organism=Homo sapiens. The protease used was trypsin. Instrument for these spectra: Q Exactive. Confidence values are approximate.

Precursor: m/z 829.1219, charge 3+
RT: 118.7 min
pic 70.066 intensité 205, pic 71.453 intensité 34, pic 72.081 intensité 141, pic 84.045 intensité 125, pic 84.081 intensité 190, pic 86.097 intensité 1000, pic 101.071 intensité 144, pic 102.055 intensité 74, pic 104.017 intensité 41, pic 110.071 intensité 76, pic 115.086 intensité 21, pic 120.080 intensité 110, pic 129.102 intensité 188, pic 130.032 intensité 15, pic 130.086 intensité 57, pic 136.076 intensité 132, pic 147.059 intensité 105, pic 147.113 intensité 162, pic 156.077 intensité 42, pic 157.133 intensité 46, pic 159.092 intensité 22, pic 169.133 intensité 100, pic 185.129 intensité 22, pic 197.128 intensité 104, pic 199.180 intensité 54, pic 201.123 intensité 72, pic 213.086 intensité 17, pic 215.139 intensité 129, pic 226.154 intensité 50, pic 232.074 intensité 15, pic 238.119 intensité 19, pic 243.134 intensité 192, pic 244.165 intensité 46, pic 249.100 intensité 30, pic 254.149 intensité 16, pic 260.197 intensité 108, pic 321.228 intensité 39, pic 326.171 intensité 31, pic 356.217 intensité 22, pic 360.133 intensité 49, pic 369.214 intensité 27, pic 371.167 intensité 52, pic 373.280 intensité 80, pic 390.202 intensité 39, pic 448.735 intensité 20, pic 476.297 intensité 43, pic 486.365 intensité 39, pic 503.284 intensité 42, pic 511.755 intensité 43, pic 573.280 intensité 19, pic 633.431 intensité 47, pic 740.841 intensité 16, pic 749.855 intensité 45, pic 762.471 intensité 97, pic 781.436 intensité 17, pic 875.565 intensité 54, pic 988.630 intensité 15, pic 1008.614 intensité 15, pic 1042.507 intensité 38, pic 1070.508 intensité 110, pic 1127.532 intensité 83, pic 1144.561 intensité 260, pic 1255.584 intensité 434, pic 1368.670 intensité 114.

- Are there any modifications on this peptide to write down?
  Yes, record propionamide on C9.

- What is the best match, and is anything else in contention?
  KPLHYAADC[+71.0371]GQLEILEFLLLK [99%]

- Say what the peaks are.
  70.07 Imm-P
84.05 Imm-E-H2O
84.08 Imm-K-NH3
86.10 Imm-L/I
101.07 Imm-Q
102.06 Imm-E
110.07 Imm-H
120.08 Imm-F
129.10 y1-H2O
130.09 y1-NH3
136.08 Imm-Y
147.11 y1
215.14 int(LE-CO)
226.15 b2
232.07 int(C[+71.0371]G)
243.13 int(LE)
260.20 y2
321.23 b3-H2O
356.22 int(LEI)
360.13 int(C[+71.0371]GQ)
373.28 y3
390.20 int(LEF)
448.74 b8(2+)
476.30 b4
486.37 y4
503.28 int(ILEF)
633.43 y5
740.84 b13-NH3(2+)
762.47 y6
781.44 b7
875.57 y7
1042.51 a9
1070.51 b9
1127.53 b10
1255.58 b11
1368.67 b12